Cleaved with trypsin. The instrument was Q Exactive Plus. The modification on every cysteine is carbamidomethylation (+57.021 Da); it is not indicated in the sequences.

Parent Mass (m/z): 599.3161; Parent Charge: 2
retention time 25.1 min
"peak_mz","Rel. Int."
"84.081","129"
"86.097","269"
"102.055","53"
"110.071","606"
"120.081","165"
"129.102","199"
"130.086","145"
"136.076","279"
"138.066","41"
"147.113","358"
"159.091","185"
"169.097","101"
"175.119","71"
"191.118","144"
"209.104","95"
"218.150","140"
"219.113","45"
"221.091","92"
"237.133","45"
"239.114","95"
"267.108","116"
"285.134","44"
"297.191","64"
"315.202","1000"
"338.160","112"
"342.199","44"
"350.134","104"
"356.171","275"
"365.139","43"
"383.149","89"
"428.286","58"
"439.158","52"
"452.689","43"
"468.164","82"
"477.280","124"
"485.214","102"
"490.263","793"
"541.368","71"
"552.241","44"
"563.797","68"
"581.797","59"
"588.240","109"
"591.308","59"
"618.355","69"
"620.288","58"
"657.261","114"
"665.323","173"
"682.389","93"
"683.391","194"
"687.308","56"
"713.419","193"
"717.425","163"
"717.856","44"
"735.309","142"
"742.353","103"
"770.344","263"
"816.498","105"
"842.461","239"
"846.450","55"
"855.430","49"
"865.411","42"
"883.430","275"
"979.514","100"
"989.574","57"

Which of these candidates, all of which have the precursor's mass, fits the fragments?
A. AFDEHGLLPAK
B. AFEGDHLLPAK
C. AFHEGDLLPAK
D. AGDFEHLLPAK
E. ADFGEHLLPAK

C = AFHEGDLLPAK.

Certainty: very high
Annotated peaks:
84.081,imm(K-NH3)
86.097,imm(L/I)
102.055,imm(E)
110.071,imm(H)
120.081,imm(F)
129.102,y1-H2O
130.086,y1-NH3
147.113,y1
169.097,PA internal
191.118,a2
218.150,y2
219.113,b2
239.114,HE-CO internal
267.108,HE internal
285.134,FH internal
297.191,y3-H2O
315.202,y3
338.160,b3-H2O
342.199,DLL internal
356.171,b3
428.286,y4
439.158,HEGD internal
485.214,b4
490.263,y9++
541.368,y5
563.797,y10++
657.261,b6
713.419,y7
742.353,a7
770.344,b7
842.461,y8
855.430,a8
883.430,b8
979.514,y9